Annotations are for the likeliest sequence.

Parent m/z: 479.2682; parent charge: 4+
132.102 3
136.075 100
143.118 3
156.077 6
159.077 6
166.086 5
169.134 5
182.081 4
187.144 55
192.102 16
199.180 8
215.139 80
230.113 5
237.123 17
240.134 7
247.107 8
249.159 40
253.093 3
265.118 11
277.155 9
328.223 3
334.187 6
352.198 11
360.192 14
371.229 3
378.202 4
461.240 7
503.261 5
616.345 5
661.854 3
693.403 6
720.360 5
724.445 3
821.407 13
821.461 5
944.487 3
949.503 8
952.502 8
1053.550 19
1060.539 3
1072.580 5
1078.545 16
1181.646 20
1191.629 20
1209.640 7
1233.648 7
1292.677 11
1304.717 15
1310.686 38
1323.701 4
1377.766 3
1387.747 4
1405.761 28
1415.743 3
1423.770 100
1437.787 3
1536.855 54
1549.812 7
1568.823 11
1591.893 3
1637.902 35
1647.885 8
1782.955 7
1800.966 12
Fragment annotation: 215.14 -> y2 +PV; 352.20 -> y3 +H; 693.40 -> y6 +NVK; 821.46 -> y7 +Q; 952.50 -> y8 +M; 1053.55 -> y9 +T; 1181.65 -> y10 +K; 1310.69 -> y11 +E; 1423.77 -> y12 +I; 1536.86 -> y13 +L; 1637.90 -> y14 +T; 1800.97 -> y15 +Y; 277.16 -> b2 +LY; 378.20 -> b3 +T; 334.19 -> y3-H2O; 1292.68 -> y11-H2O; 1405.76 -> y12-H2O; 1782.96 -> y15-H2O; 360.19 -> b3-H2O; 249.16 -> a2; 237.12 -> int(YT-CO); 247.11 -> int(YT-H2O); 265.12 -> int(YT); 328.22 -> int(TLI); 371.23 -> int(IEK); 136.08 -> imm. Y
Assignment: LYTLIEKTMQNVKHPV (prob. 0.99)
Molecular formula: C87H144N22O24S
Precursor error: -0.4 ppm
Intensity explained: 69%
Bonds covered: 12 of 15
Protein match: Transferrin receptor protein 1 (TFRC, P02786)
Residues: 502-517
Taxon: Homo sapiens
Observed mass: 1913.044 Da
Order not fixed by the main ion series: N11-K13, P15-V16

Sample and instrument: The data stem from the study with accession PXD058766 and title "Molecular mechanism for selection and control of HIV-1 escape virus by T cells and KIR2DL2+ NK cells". Species listed for the study: Homo sapiens and Human immunodeficiency virus 1. Recorded for this sample: strain: CD4.221-C*12:02; material: B lymphoblastoid cells; treatment: HIV-1 NL4-3 PolV472A infection; genotype: virus Pol V472A mutant; time: 3 days post infection; extract: HLA class I peptides (W6/32 immunoprecipitation); fraction: even fraction pool. Keep in mind that nobody digested this sample with a protease before measuring it. Recorded on Q Exactive HF.